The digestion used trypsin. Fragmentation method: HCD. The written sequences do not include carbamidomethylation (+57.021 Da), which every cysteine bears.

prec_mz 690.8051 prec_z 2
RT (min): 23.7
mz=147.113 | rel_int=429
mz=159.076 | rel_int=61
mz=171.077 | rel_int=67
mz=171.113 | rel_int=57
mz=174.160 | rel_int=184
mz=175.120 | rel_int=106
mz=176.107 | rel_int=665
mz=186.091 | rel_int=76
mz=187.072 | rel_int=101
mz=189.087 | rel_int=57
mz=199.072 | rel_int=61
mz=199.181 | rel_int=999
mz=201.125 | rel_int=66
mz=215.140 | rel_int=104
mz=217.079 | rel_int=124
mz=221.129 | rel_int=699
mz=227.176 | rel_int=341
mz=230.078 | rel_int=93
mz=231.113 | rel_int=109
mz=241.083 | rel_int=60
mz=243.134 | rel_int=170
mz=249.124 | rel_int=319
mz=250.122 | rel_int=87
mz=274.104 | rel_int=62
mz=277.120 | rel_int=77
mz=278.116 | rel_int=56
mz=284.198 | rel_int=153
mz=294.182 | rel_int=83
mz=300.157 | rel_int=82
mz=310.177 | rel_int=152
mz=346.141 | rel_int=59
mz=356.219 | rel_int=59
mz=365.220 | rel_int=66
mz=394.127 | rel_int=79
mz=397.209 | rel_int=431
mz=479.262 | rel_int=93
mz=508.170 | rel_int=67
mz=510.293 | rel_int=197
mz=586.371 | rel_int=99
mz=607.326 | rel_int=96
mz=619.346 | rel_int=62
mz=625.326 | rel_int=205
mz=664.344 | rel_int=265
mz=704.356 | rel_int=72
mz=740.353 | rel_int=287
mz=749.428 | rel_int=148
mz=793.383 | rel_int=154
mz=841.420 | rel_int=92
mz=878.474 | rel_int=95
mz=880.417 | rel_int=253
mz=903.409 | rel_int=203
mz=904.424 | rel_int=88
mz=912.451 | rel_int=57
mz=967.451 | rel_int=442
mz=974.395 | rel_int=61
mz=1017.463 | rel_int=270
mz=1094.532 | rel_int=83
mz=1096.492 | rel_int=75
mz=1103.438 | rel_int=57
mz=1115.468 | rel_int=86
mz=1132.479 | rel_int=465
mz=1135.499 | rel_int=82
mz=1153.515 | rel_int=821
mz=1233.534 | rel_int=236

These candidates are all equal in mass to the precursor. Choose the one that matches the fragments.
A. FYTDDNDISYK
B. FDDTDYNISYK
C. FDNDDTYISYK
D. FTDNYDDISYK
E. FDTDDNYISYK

Option D.

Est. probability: 99%
Assigned peaks: y_1 = 147.113, y_2 = 310.177, y_3 = 397.209, y_4 = 510.293, y_5 = 625.326, y_6 = 740.353, y_7 = 903.409, y_8 = 1017.463, y_9 = 1132.479, y_10 = 1233.534, b_2 = 249.124, y_9-NH3 = 1115.468, b_2-H2O = 231.113, b_3-H2O = 346.141, a_2 = 221.129, int. YDD = 394.127, int. DNYD = 508.170
Looks chimeric with: LLGESSEGGANAFK, charge 2, m/z 690.35; its peaks: b_2 = 227.176, b_3 = 284.198, y_2 = 294.182, y_3 = 365.220, y_4 = 479.262, y_6 = 607.326, y_7 = 664.344, y_8 = 793.383, y_9 = 880.417, y_10 = 967.451, y_11 = 1096.492, y_12 = 1153.515